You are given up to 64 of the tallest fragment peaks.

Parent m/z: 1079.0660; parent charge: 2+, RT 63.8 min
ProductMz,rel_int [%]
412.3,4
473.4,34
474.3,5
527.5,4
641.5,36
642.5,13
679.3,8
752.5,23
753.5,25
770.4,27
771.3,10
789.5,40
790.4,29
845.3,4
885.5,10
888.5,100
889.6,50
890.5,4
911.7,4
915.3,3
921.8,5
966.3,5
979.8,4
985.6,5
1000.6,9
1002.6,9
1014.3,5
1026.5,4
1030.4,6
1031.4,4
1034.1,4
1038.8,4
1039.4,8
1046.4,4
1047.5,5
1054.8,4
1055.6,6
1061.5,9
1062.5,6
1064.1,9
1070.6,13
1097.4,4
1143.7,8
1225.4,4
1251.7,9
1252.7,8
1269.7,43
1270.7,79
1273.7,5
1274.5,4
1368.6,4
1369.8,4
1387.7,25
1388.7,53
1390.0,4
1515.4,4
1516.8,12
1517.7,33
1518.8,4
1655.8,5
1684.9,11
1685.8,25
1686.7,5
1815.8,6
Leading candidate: (tmt)-IC(cam)TGQVPSAEDEPAPK(tmt)
Probability: 99%
Molecular formula: C87[13C]8H155N21[15N]2O31S
Theoretical neutral mass: 2156.1189 Da
Share of listed intensity explained: 55%
Bond coverage: 8 of 15
From protein: Death-inducer obliterator 1 (DIDO1, Q9BTC0)
Position in protein: 855-870
Precursor neutral mass: 2156.117 Da
Residues the ladder does not order: I1-Q5, S8-A9, P13-A14, P15-K16
Labelled peaks:
888.5  b6
889.6  b6 M+1
1269.7  y10
789.5  b5
641.5  y4
473.4  y2
770.4  y5
1387.7  b11
753.5  y5-NH3
752.5  y5-H2O
642.5  y4 M+1
1516.8  b12
1684.9  b14
771.3  y5 M+1
885.5  y6
1251.7  y10-H2O
1143.7  b9
1055.6  b8-NH3
985.6  b7
474.3  y2 M+1
1369.8  b11-H2O
1368.6  y11
527.5  y3-NH3

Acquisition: The analysed material came from Homo sapiens. Experimental condition: fraction: 18. The proteins had been digested by trypsin. Setup: Orbitrap Fusion Lumos, CID. Fragments were measured at unit resolution, so match them within 0.5 m/z.